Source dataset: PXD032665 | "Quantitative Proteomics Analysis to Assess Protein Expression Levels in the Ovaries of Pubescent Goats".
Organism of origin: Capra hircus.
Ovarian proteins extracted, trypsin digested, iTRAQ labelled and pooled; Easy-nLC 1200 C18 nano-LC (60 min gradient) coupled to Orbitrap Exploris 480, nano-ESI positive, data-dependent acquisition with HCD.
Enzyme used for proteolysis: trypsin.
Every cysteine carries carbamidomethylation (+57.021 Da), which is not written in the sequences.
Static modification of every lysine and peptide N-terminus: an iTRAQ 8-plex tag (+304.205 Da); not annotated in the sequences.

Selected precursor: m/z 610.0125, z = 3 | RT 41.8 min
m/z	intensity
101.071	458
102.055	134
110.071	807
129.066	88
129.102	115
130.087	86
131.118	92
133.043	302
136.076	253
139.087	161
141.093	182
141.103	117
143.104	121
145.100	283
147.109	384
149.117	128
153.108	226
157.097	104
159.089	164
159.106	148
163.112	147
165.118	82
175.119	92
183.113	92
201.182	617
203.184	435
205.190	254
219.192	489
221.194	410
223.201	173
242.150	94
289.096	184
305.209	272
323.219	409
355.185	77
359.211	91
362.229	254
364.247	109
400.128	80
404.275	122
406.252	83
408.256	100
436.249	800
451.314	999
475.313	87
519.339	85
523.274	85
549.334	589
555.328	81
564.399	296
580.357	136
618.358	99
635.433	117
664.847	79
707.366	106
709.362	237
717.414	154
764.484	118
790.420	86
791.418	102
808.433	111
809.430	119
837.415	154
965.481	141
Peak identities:
mz,ion
451.314,y1
436.249,b1
549.334,b2
101.071,imm. Q
133.043,imm. C(cam)
564.399,y2
305.209,tag ion
709.362,b3
837.415,b4
965.481,b5
102.055,imm. E
809.430,a4
764.484,y4
635.433,y3
408.256,a1
Match: MICQQVEAIK, probability 99%
Modified residues: only the fixed ones
Formula: C65[13C]14H138N20[15N]2O22S2
Calculated mass: 1827.0208 Da
Precursor error: -2.8 ppm
Backbone bonds with an ion: 9 of 9
Protein match: E3 SUMO-protein ligase RanBP2 (RANBP2, A0A452EEB3)
Protein positions: 861-870
Taxon: Capra hircus
Observed mass: 1827.016 Da
Residues whose order the peaks leave open: none